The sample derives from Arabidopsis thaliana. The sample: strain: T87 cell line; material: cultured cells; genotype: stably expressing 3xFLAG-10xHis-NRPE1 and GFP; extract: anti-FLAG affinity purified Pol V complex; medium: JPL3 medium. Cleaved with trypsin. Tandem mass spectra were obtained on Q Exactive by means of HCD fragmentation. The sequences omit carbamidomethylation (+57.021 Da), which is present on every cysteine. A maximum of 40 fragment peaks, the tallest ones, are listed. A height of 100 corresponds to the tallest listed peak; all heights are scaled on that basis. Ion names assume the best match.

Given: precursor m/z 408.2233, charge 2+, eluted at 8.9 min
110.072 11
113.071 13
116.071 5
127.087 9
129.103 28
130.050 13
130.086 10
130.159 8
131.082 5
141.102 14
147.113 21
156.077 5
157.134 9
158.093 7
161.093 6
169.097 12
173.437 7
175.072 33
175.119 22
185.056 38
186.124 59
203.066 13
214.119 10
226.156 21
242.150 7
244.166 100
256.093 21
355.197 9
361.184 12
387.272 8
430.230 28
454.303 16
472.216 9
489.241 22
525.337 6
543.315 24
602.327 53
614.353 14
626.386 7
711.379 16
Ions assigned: 175.119 [y1]; 361.184 [y3]; 489.241 [y4]; 602.327 [y5]; 214.119 [b2]; 158.093 [y1-NH3]; 472.216 [y4-NH3]; 186.124 [a2]
Ranked matches:
1) NVLQGER, probability 95%
Share of listed intensity explained: 27%
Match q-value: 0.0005
Peptide ends: one end was not made by the enzyme
Residues the ladder does not order: N1-V2, G5-E6